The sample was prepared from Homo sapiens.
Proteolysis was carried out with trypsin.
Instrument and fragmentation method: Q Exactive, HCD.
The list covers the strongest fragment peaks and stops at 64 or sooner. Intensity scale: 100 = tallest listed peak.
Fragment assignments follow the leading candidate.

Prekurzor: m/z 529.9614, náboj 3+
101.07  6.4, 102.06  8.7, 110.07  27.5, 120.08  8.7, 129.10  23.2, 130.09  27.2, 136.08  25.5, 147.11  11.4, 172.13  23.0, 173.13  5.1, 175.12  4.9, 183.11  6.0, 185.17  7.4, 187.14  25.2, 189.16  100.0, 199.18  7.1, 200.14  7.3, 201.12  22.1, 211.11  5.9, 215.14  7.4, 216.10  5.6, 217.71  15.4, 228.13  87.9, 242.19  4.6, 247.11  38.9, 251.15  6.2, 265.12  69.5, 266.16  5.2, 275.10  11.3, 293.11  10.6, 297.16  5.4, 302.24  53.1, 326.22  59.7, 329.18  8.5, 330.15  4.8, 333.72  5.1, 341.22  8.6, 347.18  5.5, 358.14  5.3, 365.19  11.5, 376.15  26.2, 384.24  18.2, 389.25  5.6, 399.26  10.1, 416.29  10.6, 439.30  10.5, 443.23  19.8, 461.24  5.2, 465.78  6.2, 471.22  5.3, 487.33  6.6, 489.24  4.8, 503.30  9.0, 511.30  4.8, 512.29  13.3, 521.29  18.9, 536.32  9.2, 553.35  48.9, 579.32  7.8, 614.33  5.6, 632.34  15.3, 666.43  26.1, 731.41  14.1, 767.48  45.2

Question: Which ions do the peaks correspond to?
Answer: 147.11 is y1, 389.25 is y2, 503.30 is y3, 632.34 is y4, 731.41 is y5, 228.13 is b3, 443.23 is b5, 129.10 is y1-H2O, 130.09 is y1-NH3, 614.33 is y4-H2O, 101.07 is a2, 200.14 is a3, 102.06 is imm E

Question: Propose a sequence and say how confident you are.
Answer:
1. AGVNTVTTLVENK[GG]K | firm, 98%

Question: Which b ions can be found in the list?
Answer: b3 and b5.